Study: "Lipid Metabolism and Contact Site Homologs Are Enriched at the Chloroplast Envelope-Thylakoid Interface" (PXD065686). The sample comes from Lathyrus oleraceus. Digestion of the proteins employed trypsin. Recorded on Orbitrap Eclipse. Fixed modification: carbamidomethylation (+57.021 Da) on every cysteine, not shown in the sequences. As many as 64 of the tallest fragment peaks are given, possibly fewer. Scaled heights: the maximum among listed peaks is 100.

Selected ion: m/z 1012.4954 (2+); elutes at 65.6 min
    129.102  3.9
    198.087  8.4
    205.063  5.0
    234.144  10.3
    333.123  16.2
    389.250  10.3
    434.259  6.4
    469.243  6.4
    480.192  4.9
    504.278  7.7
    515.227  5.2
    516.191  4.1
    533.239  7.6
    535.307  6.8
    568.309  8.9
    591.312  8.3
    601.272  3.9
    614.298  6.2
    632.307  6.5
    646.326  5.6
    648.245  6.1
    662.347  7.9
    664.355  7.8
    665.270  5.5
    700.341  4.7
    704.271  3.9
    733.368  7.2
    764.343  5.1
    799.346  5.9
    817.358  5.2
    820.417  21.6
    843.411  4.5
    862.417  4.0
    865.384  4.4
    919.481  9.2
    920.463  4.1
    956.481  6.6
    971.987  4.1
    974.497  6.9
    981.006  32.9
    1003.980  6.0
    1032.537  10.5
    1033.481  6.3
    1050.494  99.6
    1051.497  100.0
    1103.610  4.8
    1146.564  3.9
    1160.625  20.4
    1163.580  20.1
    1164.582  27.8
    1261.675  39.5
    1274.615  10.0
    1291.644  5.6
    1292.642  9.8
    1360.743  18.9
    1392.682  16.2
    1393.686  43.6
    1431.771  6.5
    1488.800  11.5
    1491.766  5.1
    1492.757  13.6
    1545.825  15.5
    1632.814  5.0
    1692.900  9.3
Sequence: GSALGM[Oxidation]VTQLPSSDETSISK (probable, 90%)
Elemental formula: C83H142N22O34S | Theoretical neutral mass: 2022.9780 Da | Share of listed intensity explained: 52% | Bond coverage: 9 of 19 | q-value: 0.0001 | Precursor neutral mass: 2022.976 Da | Order taken from the database: G1-M6, P11-D14, S17-I18, S19-K20
Ions assigned:
y1-H2O 129.102
b3-H2O 198.087
y2 234.144
y4 434.259
b6-CH4SO 469.243
b6-H2O 515.227
PSSDE internal 516.191
b6 533.239
y5 535.307
b7-CH4SO 568.309
b7-H2O 614.298
b7 632.307
y12^2+ 646.326
y6 664.355
b8 733.368
b9-H2O 843.411
b10-H2O 956.481
b10 974.497
p-NH3^2+ 1003.980
y10-NH3 1033.481
y10 1050.494
y10 isotope 1051.497
y11-NH3 1146.564
y11 1163.580
y11 isotope 1164.582
y12-NH3 1274.615
y12 1291.644
y13 1392.682
y14 1491.766